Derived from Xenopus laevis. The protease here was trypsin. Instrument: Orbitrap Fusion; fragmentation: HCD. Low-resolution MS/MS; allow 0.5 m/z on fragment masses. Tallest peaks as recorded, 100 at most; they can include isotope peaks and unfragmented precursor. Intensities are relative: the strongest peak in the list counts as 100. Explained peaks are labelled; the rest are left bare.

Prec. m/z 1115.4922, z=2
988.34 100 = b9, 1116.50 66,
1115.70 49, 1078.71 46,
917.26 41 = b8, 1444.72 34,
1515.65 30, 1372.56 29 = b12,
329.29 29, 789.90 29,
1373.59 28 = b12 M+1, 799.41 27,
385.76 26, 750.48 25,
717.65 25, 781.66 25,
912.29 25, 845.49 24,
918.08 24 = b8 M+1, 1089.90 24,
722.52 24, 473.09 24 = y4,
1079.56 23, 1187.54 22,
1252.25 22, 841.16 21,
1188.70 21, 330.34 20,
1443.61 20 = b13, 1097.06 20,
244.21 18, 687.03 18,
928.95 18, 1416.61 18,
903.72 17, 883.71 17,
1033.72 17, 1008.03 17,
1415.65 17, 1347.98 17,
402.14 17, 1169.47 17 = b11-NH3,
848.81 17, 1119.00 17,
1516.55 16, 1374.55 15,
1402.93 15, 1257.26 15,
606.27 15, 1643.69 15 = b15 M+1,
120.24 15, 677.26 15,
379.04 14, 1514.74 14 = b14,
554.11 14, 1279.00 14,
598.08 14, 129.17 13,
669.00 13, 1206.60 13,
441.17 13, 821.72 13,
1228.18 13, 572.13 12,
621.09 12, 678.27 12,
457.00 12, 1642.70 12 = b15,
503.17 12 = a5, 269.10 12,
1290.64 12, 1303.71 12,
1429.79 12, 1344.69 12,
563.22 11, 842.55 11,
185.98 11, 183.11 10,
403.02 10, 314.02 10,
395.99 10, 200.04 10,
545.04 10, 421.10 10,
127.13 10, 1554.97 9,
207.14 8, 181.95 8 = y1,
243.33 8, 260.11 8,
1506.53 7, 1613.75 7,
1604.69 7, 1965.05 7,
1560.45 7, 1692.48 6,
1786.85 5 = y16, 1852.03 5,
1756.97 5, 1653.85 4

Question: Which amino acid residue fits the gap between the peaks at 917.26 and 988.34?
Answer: Subtraction gives 71.08, which matches the residue mass of alanine (A) (71.04).

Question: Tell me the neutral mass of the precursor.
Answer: 2228.970 Da, which is the difference m/z − 1.00728 multiplied by 2.

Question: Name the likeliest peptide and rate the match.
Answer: {"SNQNSRTEAPTWAAQDSGFY": "firm, 99%"}

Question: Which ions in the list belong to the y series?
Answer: y1, y4 and y16.

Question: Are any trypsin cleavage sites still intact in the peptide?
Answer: The chain stayed uncut after R6, which makes 1.

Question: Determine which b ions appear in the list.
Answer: b8, b9, b12, b13, b14 and b15.